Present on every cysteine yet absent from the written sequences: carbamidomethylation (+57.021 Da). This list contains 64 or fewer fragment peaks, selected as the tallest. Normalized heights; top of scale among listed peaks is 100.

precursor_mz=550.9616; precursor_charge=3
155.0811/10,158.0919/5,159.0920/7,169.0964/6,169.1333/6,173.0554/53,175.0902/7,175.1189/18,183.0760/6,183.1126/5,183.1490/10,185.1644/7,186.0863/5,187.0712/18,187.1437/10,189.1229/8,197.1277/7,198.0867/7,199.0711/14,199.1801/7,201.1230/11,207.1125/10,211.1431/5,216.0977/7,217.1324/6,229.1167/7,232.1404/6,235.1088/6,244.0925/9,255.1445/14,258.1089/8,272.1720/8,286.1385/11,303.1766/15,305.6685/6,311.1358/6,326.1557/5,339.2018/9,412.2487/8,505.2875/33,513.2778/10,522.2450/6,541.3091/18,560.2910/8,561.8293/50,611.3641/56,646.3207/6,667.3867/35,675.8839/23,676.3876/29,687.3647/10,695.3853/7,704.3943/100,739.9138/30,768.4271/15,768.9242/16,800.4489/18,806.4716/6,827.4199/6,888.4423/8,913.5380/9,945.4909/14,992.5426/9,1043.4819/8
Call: N(+0.98)GAGEVIWRPLANPR
Est. probability: 98%
Mods: deamidation on N1
Molecular formula: C73H115N23O21
Mass error: -0.5 ppm
Cleavages seen: 11 of 14
From protein: Periplasmic glucan biosynthesis protein MdoG (mdoG, Q5LPF9)
Residues: 287-301
What each peak is: 175.1189 (y(1)); 272.1720 (y(2)); 667.3867 (y(6)); 412.2487 (y(7)^2); 505.2875 (y(8)^2); 561.8293 (y(9)^2); 611.3641 (y(10)^2); 675.8839 (y(11)^2); 704.3943 (y(12)^2); 739.9138 (y(13)^2); 768.4271 (y(14)^2); 173.0554 (b(2)); 244.0925 (b(3)); 158.0919 (y(1)-17); 255.1445 (y(2)-17); 992.5426 (y(8)-17); 695.3853 (y(12)-18^2); 216.0977 (a(3)); 183.1490 (PL-28 internal); 186.0863 (AN internal); 187.0712 (GE internal); 201.1230 (EV-28 internal); 211.1431 (PL internal); 229.1167 (EV internal); 258.1089 (AGE internal); 286.1385 (GEV internal); 159.0920 (Imm-W); 676.3876 (y(11)^2 isotope); 768.9242 (y(14)^2 isotope)

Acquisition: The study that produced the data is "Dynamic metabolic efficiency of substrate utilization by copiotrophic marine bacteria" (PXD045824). The study covers Alteromonas macleodii and Ruegeria pomeroyi DSS-3. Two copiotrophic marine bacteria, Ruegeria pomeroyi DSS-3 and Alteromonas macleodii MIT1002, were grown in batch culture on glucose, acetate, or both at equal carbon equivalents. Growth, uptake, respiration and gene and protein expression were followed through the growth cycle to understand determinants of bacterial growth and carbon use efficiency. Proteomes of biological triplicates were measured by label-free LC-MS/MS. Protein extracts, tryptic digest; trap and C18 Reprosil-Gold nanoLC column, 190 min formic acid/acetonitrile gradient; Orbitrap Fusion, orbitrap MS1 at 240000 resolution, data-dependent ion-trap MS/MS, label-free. Sample details: strain: DSS-3; material: cells; medium: acetate. The digest was prepared with trypsin. Recorded on Orbitrap Fusion.